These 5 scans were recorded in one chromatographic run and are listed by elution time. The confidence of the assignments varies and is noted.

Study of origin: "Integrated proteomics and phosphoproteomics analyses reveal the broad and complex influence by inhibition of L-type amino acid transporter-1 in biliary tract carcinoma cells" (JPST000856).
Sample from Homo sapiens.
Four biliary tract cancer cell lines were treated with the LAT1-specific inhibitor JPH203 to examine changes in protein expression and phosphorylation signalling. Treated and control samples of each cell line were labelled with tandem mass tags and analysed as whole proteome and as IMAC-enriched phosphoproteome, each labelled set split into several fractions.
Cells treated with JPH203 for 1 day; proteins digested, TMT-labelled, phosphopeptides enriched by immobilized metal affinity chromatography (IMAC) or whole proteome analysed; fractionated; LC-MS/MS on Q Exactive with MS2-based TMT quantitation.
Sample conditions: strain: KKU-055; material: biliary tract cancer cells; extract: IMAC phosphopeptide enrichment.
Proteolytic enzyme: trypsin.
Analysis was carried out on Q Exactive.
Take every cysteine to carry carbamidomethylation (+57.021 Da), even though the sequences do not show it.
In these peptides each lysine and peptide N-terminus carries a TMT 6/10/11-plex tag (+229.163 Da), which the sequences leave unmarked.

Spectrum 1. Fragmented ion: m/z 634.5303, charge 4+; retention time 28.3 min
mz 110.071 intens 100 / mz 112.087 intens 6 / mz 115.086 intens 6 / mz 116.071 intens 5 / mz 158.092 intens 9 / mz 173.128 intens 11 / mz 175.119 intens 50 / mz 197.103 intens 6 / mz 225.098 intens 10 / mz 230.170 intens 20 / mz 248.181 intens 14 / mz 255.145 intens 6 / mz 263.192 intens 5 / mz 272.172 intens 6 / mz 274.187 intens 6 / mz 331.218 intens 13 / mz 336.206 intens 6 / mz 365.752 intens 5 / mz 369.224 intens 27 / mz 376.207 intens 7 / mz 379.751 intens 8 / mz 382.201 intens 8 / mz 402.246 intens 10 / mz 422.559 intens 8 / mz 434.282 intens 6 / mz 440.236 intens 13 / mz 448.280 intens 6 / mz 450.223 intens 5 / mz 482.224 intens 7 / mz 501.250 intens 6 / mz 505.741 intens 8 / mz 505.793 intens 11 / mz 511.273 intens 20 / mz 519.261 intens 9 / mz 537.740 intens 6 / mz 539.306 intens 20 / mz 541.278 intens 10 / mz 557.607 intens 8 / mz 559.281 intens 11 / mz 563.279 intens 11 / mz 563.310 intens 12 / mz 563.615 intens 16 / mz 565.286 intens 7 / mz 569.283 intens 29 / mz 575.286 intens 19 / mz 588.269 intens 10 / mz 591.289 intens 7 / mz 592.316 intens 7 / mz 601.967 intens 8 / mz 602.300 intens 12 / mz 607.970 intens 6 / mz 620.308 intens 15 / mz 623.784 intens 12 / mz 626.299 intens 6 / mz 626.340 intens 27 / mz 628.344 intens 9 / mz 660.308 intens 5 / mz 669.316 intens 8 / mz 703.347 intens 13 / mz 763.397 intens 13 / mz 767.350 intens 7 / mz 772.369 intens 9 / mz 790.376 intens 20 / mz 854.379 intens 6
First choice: DSSTM[+15.9949]SHTVAGGGS[+79.9663]GDHSHQVR
Assignment confidence: 0.90
Alternative assignments: DSSTM[+15.9949]SHT[+79.9663]VAGGGSGDHSHQVR 0.10
Localization is not certain.
Formula: C94[13C]4H157N33[15N]O41PS
Explained intensity: 52%
Bond coverage: 11 of 21
Identified fragments (best match):
mz 110.071 intens 100 [immonium H] / mz 112.087 intens 6 [immonium R-NH3] / mz 115.086 intens 6 [none] / mz 116.071 intens 5 [none] / mz 158.092 intens 9 [y1-NH3] / mz 173.128 intens 11 [none] / mz 175.119 intens 50 [y1] / mz 197.103 intens 6 [internal SH-CO] / mz 225.098 intens 10 [internal SH] / mz 230.170 intens 20 [cleaved tag] / mz 248.181 intens 14 [none] / mz 255.145 intens 6 [none] / mz 263.192 intens 5 [none] / mz 272.172 intens 6 [none] / mz 274.187 intens 6 [y2] / mz 331.218 intens 13 [none] / mz 336.206 intens 6 [none] / mz 365.752 intens 5 [none] / mz 369.224 intens 27 [none] / mz 376.207 intens 7 [none] / mz 379.751 intens 8 [none] / mz 382.201 intens 8 [y6^2] / mz 402.246 intens 10 [y3] / mz 422.559 intens 8 [none] / mz 434.282 intens 6 [none] / mz 440.236 intens 13 [none] / mz 448.280 intens 6 [none] / mz 450.223 intens 5 [none] / mz 482.224 intens 7 [none] / mz 501.250 intens 6 [b3-H2O] / mz 505.741 intens 8 [none] / mz 505.793 intens 11 [none] / mz 511.273 intens 20 [none] / mz 519.261 intens 9 [b3] / mz 537.740 intens 6 [b8-H2O^2] / mz 539.306 intens 20 [y4] / mz 541.278 intens 10 [none] / mz 557.607 intens 8 [none] / mz 559.281 intens 11 [none] / mz 563.279 intens 11 [none] / mz 563.310 intens 12 [none] / mz 563.615 intens 16 [none] / mz 565.286 intens 7 [none] / mz 569.283 intens 29 [none] / mz 575.286 intens 19 [none] / mz 588.269 intens 10 [y12-H3PO4^2] / mz 591.289 intens 7 [none] / mz 592.316 intens 7 [a4] / mz 601.967 intens 8 [none] / mz 602.300 intens 12 [b4-H2O] / mz 607.970 intens 6 [none] / mz 620.308 intens 15 [b4] / mz 623.784 intens 12 [y13-H3PO4^2] / mz 626.299 intens 6 [none] / mz 626.340 intens 27 [y5] / mz 628.344 intens 9 [none] / mz 660.308 intens 5 [b11^2] / mz 669.316 intens 8 [none] / mz 703.347 intens 13 [b5-CH4SO] / mz 763.397 intens 13 [y6] / mz 767.350 intens 7 [b5] / mz 772.369 intens 9 [none] / mz 790.376 intens 20 [b6-CH4SO] / mz 854.379 intens 6 [b6]

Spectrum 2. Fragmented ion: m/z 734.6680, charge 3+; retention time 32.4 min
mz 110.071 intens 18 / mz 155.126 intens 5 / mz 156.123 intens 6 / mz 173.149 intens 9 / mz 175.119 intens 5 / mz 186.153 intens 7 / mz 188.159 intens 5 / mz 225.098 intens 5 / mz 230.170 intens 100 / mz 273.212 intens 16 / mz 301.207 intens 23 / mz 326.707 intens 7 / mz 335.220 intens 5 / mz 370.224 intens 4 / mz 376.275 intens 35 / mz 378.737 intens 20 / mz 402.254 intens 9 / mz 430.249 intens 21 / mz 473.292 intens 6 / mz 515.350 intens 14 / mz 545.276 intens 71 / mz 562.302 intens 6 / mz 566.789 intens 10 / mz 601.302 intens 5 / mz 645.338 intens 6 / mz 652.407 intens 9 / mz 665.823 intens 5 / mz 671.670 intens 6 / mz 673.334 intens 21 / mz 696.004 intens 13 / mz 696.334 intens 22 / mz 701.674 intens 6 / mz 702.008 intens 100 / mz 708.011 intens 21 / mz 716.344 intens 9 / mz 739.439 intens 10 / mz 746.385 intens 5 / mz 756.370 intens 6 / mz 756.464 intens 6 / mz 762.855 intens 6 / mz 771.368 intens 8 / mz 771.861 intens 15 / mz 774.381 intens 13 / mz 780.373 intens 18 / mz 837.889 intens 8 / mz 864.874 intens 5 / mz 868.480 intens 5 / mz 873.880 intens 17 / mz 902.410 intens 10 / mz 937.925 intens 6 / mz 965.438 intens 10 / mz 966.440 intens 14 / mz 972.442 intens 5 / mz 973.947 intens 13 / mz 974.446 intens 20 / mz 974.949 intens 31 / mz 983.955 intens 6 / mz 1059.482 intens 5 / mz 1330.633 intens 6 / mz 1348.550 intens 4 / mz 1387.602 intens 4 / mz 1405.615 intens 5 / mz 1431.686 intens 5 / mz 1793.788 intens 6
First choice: AEDQTES[+79.9663]SCESHRK
Assignment confidence: 0.98
Formula: C79[13C]8H143N24[15N]2O36PS
Explained intensity: 69%
Bond coverage: 9 of 13
Identified fragments:
mz 110.071 intens 18 [immonium H] / mz 155.126 intens 5 [none] / mz 156.123 intens 6 [none] / mz 173.149 intens 9 [none] / mz 175.119 intens 5 [none] / mz 186.153 intens 7 [none] / mz 188.159 intens 5 [none] / mz 225.098 intens 5 [internal SH] / mz 230.170 intens 100 [cleaved tag] / mz 273.212 intens 16 [a1] / mz 301.207 intens 23 [b1] / mz 326.707 intens 7 [y3-NH3^2] / mz 335.220 intens 5 [y3^2] / mz 370.224 intens 4 [y4-NH3^2] / mz 376.275 intens 35 [y1] / mz 378.737 intens 20 [y4^2] / mz 402.254 intens 9 [a2] / mz 430.249 intens 21 [b2] / mz 473.292 intens 6 [none] / mz 515.350 intens 14 [y2-NH3] / mz 545.276 intens 71 [b3] / mz 562.302 intens 6 [none] / mz 566.789 intens 10 [y7^2] / mz 601.302 intens 5 [y8-H3PO4^2] / mz 645.338 intens 6 [a4] / mz 652.407 intens 9 [y3-NH3] / mz 665.823 intens 5 [y9-H3PO4^2] / mz 671.670 intens 6 [none] / mz 673.334 intens 21 [b4] / mz 696.004 intens 13 [none] / mz 696.334 intens 22 [none] / mz 701.674 intens 6 [none] / mz 702.008 intens 100 [precursor-H3PO4^3] / mz 708.011 intens 21 [none] / mz 716.344 intens 9 [y10-H3PO4^2] / mz 739.439 intens 10 [y4-NH3] / mz 746.385 intens 5 [a5] / mz 756.370 intens 6 [b5-H2O] / mz 756.464 intens 6 [y4] / mz 762.855 intens 6 [none] / mz 771.368 intens 8 [none] / mz 771.861 intens 15 [none] / mz 774.381 intens 13 [b5] / mz 780.373 intens 18 [y11-H3PO4^2] / mz 837.889 intens 8 [y12-H3PO4^2] / mz 864.874 intens 5 [b13-H3PO4^2] / mz 868.480 intens 5 [y5-NH3] / mz 873.880 intens 17 [none] / mz 902.410 intens 10 [y13-H3PO4^2] / mz 937.925 intens 6 [none] / mz 965.438 intens 10 [none] / mz 966.440 intens 14 [none] / mz 972.442 intens 5 [b7-H3PO4] / mz 973.947 intens 13 [none] / mz 974.446 intens 20 [none] / mz 974.949 intens 31 [none] / mz 983.955 intens 6 [none] / mz 1059.482 intens 5 [b8-H3PO4] / mz 1330.633 intens 6 [y9-H3PO4] / mz 1348.550 intens 4 [b10-H3PO4] / mz 1387.602 intens 4 [none] / mz 1405.615 intens 5 [none] / mz 1431.686 intens 5 [y10-H3PO4] / mz 1793.788 intens 6 [none]

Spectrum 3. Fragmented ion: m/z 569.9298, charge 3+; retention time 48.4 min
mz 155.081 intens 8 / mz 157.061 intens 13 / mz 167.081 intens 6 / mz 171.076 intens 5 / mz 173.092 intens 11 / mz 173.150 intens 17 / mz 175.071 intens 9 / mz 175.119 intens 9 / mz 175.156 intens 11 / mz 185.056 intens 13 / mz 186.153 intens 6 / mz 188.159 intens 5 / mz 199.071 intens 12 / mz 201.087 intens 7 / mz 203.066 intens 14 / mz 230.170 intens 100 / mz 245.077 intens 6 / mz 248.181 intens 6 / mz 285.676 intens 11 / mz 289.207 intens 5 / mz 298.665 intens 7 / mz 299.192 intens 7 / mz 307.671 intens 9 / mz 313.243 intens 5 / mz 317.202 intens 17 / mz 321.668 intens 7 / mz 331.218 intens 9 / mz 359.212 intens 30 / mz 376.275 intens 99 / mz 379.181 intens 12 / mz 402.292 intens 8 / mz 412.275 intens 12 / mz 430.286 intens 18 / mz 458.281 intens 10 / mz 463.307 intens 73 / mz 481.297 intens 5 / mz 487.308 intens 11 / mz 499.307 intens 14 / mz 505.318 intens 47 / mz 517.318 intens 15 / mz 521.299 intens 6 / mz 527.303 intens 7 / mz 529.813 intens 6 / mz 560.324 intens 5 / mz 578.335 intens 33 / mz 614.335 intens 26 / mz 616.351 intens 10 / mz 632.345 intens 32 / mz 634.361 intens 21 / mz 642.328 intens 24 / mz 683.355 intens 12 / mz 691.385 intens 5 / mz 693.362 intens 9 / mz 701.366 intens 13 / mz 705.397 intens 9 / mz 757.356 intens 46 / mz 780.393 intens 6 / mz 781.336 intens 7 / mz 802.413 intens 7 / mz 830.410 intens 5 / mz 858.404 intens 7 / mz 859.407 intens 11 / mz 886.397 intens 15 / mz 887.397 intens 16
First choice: SLSDS[+79.9663]ESDDSK
Assignment confidence: 0.90
Alternative assignments: SLS[+79.9663]DSESDDSK 0.05
Localization is not certain.
Formula: C60[13C]8H113N14[15N]2O32P
Explained intensity: 48%
Bond coverage: 9 of 10
Identified fragments (best match):
mz 155.081 intens 8 [none] / mz 157.061 intens 13 [none] / mz 167.081 intens 6 [none] / mz 171.076 intens 5 [none] / mz 173.092 intens 11 [none] / mz 173.150 intens 17 [none] / mz 175.071 intens 9 [none] / mz 175.119 intens 9 [none] / mz 175.156 intens 11 [none] / mz 185.056 intens 13 [none] / mz 186.153 intens 6 [none] / mz 188.159 intens 5 [none] / mz 199.071 intens 12 [none] / mz 201.087 intens 7 [none] / mz 203.066 intens 14 [none] / mz 230.170 intens 100 [cleaved tag] / mz 245.077 intens 6 [none] / mz 248.181 intens 6 [none] / mz 285.676 intens 11 [none] / mz 289.207 intens 5 [a1] / mz 298.665 intens 7 [none] / mz 299.192 intens 7 [none] / mz 307.671 intens 9 [none] / mz 313.243 intens 5 [none] / mz 317.202 intens 17 [b1] / mz 321.668 intens 7 [none] / mz 331.218 intens 9 [none] / mz 359.212 intens 30 [none] / mz 376.275 intens 99 [y1] / mz 379.181 intens 12 [none] / mz 402.292 intens 8 [a2] / mz 412.275 intens 12 [b2-H2O] / mz 430.286 intens 18 [b2] / mz 458.281 intens 10 [none] / mz 463.307 intens 73 [y2] / mz 481.297 intens 5 [none] / mz 487.308 intens 11 [none] / mz 499.307 intens 14 [b3-H2O] / mz 505.318 intens 47 [none] / mz 517.318 intens 15 [b3] / mz 521.299 intens 6 [none] / mz 527.303 intens 7 [none] / mz 529.813 intens 6 [none] / mz 560.324 intens 5 [y3-H2O] / mz 578.335 intens 33 [y3] / mz 614.335 intens 26 [b4-H2O] / mz 616.351 intens 10 [none] / mz 632.345 intens 32 [b4] / mz 634.361 intens 21 [none] / mz 642.328 intens 24 [none] / mz 683.355 intens 12 [none] / mz 691.385 intens 5 [none] / mz 693.362 intens 9 [y4] / mz 701.366 intens 13 [b5-H3PO4] / mz 705.397 intens 9 [none] / mz 757.356 intens 46 [none] / mz 780.393 intens 6 [y5] / mz 781.336 intens 7 [b5-H2O] / mz 802.413 intens 7 [none] / mz 830.410 intens 5 [b6-H3PO4] / mz 858.404 intens 7 [none] / mz 859.407 intens 11 [none] / mz 886.397 intens 15 [none] / mz 887.397 intens 16 [none]

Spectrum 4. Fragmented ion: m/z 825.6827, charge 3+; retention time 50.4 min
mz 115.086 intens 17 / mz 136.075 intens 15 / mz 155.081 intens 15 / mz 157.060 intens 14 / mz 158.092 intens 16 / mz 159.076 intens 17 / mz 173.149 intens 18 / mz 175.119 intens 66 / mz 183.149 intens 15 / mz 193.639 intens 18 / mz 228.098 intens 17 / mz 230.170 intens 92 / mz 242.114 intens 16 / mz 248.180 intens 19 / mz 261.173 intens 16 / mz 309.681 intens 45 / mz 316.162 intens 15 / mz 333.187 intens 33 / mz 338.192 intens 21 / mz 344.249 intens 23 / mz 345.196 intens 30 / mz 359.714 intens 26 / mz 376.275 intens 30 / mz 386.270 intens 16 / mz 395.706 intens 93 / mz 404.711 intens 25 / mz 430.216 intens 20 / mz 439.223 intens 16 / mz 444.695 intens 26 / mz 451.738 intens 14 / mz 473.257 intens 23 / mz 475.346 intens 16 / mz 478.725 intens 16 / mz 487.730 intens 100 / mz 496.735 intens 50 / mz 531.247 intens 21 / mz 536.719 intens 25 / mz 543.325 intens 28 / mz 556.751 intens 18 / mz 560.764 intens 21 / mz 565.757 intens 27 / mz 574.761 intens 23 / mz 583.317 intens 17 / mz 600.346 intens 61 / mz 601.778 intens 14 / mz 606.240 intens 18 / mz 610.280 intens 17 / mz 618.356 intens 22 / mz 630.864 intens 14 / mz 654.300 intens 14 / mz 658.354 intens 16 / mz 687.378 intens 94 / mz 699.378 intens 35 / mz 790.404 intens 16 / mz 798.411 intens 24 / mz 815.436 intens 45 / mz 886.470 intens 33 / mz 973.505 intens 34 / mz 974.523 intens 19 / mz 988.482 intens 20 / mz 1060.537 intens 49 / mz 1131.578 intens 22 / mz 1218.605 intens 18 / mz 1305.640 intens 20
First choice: RYS[+79.9663]GDS[+79.9663]DSSASSAQSGPLGTR
Assignment confidence: 0.55
Alternative assignments: RYS[+79.9663]GDSDS[+79.9663]SASSAQSGPLGTR 0.40
Localization is not certain.
Identified fragments (best match):
mz 115.086 intens 17 [none] / mz 136.075 intens 15 [immonium Y] / mz 155.081 intens 15 [internal GP] / mz 157.060 intens 14 [none] / mz 158.092 intens 16 [y1-NH3] / mz 159.076 intens 17 [internal SA] / mz 173.149 intens 18 [none] / mz 175.119 intens 66 [y1] / mz 183.149 intens 15 [none] / mz 193.639 intens 18 [b1^2] / mz 228.098 intens 17 [none] / mz 230.170 intens 92 [cleaved tag] / mz 242.114 intens 16 [internal SGP] / mz 248.180 intens 19 [none] / mz 261.173 intens 16 [none] / mz 309.681 intens 45 [b3-H3PO4^2] / mz 316.162 intens 15 [y3-NH3] / mz 333.187 intens 33 [y3] / mz 338.192 intens 21 [b4-H3PO4^2] / mz 344.249 intens 23 [none] / mz 345.196 intens 30 [none] / mz 359.714 intens 26 [none] / mz 376.275 intens 30 [none] / mz 386.270 intens 16 [b1] / mz 395.706 intens 93 [b5-H3PO4^2] / mz 404.711 intens 25 [none] / mz 430.216 intens 20 [none] / mz 439.223 intens 16 [none] / mz 444.695 intens 26 [b5^2] / mz 451.738 intens 14 [none] / mz 473.257 intens 23 [none] / mz 475.346 intens 16 [none] / mz 478.725 intens 16 [none] / mz 487.730 intens 100 [none] / mz 496.735 intens 50 [none] / mz 531.247 intens 21 [none] / mz 536.719 intens 25 [b7-H3PO4^2] / mz 543.325 intens 28 [y5] / mz 556.751 intens 18 [none] / mz 560.764 intens 21 [none] / mz 565.757 intens 27 [none] / mz 574.761 intens 23 [none] / mz 583.317 intens 17 [y6-NH3] / mz 600.346 intens 61 [y6] / mz 601.778 intens 14 [none] / mz 606.240 intens 18 [none] / mz 610.280 intens 17 [none] / mz 618.356 intens 22 [b3-H3PO4] / mz 630.864 intens 14 [none] / mz 654.300 intens 14 [none] / mz 658.354 intens 16 [none] / mz 687.378 intens 94 [y7] / mz 699.378 intens 35 [none] / mz 790.404 intens 16 [b5-H3PO4] / mz 798.411 intens 24 [y8-NH3] / mz 815.436 intens 45 [y8] / mz 886.470 intens 33 [y9] / mz 973.505 intens 34 [y10] / mz 974.523 intens 19 [none] / mz 988.482 intens 20 [none] / mz 1060.537 intens 49 [y11] / mz 1131.578 intens 22 [y12] / mz 1218.605 intens 18 [y13] / mz 1305.640 intens 20 [y14]

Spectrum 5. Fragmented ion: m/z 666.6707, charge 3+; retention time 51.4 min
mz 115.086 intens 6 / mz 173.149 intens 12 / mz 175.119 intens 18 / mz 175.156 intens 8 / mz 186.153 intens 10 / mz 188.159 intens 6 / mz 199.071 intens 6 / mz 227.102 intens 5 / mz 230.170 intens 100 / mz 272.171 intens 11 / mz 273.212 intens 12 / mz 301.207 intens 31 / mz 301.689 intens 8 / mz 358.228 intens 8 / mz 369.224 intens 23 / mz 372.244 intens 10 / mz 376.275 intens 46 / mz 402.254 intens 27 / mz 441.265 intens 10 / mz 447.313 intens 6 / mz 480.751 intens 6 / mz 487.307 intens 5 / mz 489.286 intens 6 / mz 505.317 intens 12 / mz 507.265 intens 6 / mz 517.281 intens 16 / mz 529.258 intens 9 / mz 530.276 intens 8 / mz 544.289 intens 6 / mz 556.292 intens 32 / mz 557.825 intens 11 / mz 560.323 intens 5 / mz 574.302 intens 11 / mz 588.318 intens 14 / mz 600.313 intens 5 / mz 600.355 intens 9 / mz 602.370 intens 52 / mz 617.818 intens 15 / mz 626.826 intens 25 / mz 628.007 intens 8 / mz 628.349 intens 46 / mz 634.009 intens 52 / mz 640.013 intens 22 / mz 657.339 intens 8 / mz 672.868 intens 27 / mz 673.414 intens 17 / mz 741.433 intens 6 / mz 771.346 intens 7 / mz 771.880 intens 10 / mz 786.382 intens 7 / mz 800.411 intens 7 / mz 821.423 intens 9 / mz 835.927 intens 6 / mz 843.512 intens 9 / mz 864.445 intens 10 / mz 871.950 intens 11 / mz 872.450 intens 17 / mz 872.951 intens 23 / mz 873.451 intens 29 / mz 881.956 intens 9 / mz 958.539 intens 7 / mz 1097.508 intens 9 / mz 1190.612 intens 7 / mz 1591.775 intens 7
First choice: AAS[+79.9663]DTERDGLAPEK
Assignment confidence: 0.85
Alternative assignments: AASDT[+79.9663]ERDGLAPEK 0.10
Localization is not certain.
Formula: C75[13C]8H139N20[15N]2O32P
Explained intensity: 46%
Bond coverage: 9 of 13
Identified fragments (best match):
mz 115.086 intens 6 [none] / mz 173.149 intens 12 [none] / mz 175.119 intens 18 [none] / mz 175.156 intens 8 [none] / mz 186.153 intens 10 [none] / mz 188.159 intens 6 [none] / mz 199.071 intens 6 [none] / mz 227.102 intens 5 [none] / mz 230.170 intens 100 [cleaved tag] / mz 272.171 intens 11 [none] / mz 273.212 intens 12 [a1] / mz 301.207 intens 31 [b1] / mz 301.689 intens 8 [y3^2] / mz 358.228 intens 8 [none] / mz 369.224 intens 23 [none] / mz 372.244 intens 10 [b2] / mz 376.275 intens 46 [y1] / mz 402.254 intens 27 [none] / mz 441.265 intens 10 [b3-H3PO4] / mz 447.313 intens 6 [none] / mz 480.751 intens 6 [none] / mz 487.307 intens 5 [y2-H2O] / mz 489.286 intens 6 [none] / mz 505.317 intens 12 [y2] / mz 507.265 intens 6 [none] / mz 517.281 intens 16 [none] / mz 529.258 intens 9 [b8-H3PO4^2] / mz 530.276 intens 8 [none] / mz 544.289 intens 6 [none] / mz 556.292 intens 32 [b4-H3PO4] / mz 557.825 intens 11 [y8^2] / mz 560.323 intens 5 [none] / mz 574.302 intens 11 [none] / mz 588.318 intens 14 [none] / mz 600.313 intens 5 [none] / mz 600.355 intens 9 [none] / mz 602.370 intens 52 [y3] / mz 617.818 intens 15 [none] / mz 626.826 intens 25 [none] / mz 628.007 intens 8 [none] / mz 628.349 intens 46 [none] / mz 634.009 intens 52 [precursor-H3PO4^3] / mz 640.013 intens 22 [none] / mz 657.339 intens 8 [b5-H3PO4] / mz 672.868 intens 27 [y10^2] / mz 673.414 intens 17 [none] / mz 741.433 intens 6 [none] / mz 771.346 intens 7 [none] / mz 771.880 intens 10 [none] / mz 786.382 intens 7 [b6-H3PO4] / mz 800.411 intens 7 [y13-H3PO4^2] / mz 821.423 intens 9 [none] / mz 835.927 intens 6 [none] / mz 843.512 intens 9 [y6] / mz 864.445 intens 10 [none] / mz 871.950 intens 11 [none] / mz 872.450 intens 17 [none] / mz 872.951 intens 23 [none] / mz 873.451 intens 29 [none] / mz 881.956 intens 9 [none] / mz 958.539 intens 7 [y7] / mz 1097.508 intens 9 [none] / mz 1190.612 intens 7 [none] / mz 1591.775 intens 7 [none]